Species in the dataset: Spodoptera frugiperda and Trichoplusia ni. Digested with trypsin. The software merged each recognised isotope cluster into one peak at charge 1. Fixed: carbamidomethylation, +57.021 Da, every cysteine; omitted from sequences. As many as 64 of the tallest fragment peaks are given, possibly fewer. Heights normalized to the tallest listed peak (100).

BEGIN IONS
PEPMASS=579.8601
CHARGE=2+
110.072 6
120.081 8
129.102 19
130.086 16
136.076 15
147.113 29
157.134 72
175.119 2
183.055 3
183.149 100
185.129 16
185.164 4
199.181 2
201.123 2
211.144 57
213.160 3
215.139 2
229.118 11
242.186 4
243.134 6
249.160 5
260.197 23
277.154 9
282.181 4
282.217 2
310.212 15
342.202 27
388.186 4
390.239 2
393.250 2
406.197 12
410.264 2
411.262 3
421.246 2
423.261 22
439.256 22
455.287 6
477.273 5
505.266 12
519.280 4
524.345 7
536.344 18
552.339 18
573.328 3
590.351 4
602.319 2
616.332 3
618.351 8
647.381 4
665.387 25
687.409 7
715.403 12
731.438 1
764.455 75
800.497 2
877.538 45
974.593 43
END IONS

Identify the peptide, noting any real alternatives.
ALPLVELYLK (99%)

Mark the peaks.
- 147.113: y1
- 260.197: y2
- 423.261: y3
- 536.344: y4
- 665.387: y5
- 764.455: y6
- 877.538: y7
- 974.593: y8
- 185.129: b2
- 282.181: b3
- 129.102: y1-H2O
- 130.086: y1-NH3
- 242.186: y2-H2O
- 647.381: y5-H2O
- 157.134: a2
- 183.149: int(LP-CO)
- 185.164: int(LV-CO)
- 201.123: int(VE-CO)
- 211.144: int(LP)
- 213.160: int(LV)
- 215.139: int(EL-CO)
- 229.118: int(VE)
- 243.134: int(EL)
- 249.160: int(LY-CO)
- 277.154: int(LY)
- 310.212: int(PLV)
- 342.202: int(LVE)
- 388.186: int(ELY-H2O)
- 390.239: int(LYL)
- 406.197: int(ELY)
- 439.256: int(PLVE)
- 455.287: int(LVEL)
- 505.266: int(VELY)
- 519.280: int(ELYL)
- 552.339: int(PLVEL)
- 715.403: int(PLVELY)
- 136.076: Imm-Y

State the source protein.
Nuclear RNA export factor 1 (LOC118267405, A0A2H1V3Z6, Spodoptera frugiperda), residues 292 to 301; it is shared, with other genes numbering 1.

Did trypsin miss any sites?
It has none.

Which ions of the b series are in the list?
b2 and b3.